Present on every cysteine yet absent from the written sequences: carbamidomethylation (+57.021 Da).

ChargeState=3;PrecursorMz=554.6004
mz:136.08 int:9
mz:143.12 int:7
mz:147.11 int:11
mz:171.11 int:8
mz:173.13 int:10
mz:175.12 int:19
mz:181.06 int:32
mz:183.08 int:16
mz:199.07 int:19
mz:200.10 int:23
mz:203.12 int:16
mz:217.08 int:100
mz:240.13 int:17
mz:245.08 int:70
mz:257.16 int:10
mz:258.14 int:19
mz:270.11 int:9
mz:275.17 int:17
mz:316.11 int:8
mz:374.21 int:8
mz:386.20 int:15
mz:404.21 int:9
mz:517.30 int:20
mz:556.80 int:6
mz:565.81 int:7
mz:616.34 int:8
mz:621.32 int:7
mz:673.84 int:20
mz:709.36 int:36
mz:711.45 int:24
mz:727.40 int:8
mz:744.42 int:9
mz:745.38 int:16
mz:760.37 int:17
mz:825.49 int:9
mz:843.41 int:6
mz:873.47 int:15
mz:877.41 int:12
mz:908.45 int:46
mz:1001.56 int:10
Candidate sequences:
1) DEASEEKEQVLEQK | 99%
Modifications: none
Mass error: +0.1 ppm
From protein: Microtubule-associated protein 1A (Map1a, Q9QYR6)
Position in protein: 1513-1526
Species: Mus musculus
Order taken from the database: D1-E2, S4-E5, Q9-V10
Fragment matches:
217.08  a(2)+
245.08  b(2)+
709.36  y(12)++
673.84  y(11)++
517.30  y(4)+
258.14  y(2)-NH3+
275.17  y(2)+
386.20  y(3)-H2O+
873.47  y(7)+
147.11  y(1)+
257.16  y(2)-H2O+
1001.56  y(8)+
744.42  y(6)+
404.21  y(3)+
316.11  b(3)+
727.40  y(6)-NH3+
621.32  y(10)-H2O++
565.81  y(9)++
556.80  y(9)-H2O++

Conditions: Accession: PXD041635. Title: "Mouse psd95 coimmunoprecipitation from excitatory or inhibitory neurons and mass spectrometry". This sample is of Mus musculus origin. Recorded for this sample: genotype: PSD95-GFP knock-in, Cre in CaMKII excitatory neurons; neuron type: excitatory; extract: GFP nanobody pull-down of PSD95 complexes. Digestion of the proteins employed trypsin. The mass spectrometer used was LTQ, with HCD as the fragmentation method.